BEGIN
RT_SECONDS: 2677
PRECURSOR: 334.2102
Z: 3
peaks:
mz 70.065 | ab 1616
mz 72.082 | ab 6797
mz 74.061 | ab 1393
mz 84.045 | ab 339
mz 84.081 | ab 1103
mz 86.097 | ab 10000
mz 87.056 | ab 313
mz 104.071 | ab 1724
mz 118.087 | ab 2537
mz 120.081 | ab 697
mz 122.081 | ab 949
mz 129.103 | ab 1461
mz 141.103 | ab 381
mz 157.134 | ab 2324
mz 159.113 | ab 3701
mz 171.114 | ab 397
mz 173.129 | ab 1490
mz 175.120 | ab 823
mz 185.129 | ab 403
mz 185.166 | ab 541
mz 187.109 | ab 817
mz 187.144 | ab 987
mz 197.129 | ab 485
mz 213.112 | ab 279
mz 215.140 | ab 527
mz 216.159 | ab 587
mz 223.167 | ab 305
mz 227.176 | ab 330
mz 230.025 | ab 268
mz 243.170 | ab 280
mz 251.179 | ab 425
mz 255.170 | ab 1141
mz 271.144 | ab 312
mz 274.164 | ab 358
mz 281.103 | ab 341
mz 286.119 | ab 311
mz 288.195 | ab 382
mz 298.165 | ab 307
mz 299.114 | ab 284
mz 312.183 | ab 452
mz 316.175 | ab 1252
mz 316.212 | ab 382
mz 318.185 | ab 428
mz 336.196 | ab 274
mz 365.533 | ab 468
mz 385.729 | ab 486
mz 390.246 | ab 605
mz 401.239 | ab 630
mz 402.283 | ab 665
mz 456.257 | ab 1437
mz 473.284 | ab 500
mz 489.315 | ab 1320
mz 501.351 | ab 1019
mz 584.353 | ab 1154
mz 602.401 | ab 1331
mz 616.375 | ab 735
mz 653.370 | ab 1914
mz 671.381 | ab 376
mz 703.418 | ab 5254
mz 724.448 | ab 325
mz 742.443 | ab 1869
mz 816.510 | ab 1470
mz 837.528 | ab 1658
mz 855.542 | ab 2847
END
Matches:
  AIISDVKVR 99%
Modified residues: none | Calculated mass: 999.6077 Da | Matched intensity: 39% | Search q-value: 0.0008 | Precursor neutral mass: 999.609 Da
What each peak is: 175.120: y1, 402.283: y3, 501.351: y4, 251.179: y4^2, 616.375: y5, 703.418: y6, 185.129: b2, 157.134: a2, 72.082: imm. V, 84.081: imm. K-NH3, 86.097: imm. L/I

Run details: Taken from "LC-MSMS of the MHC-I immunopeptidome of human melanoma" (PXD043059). In terms of species, the sample is from Homo sapiens. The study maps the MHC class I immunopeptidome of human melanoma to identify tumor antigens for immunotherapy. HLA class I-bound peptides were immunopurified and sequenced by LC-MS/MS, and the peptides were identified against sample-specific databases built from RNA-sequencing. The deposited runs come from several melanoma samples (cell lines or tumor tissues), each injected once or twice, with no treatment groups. The sample: extract: MHC class I immunoprecipitated peptides. The peptides under study were measured in the absence of a protease digestion step. Data were collected on orbitrap.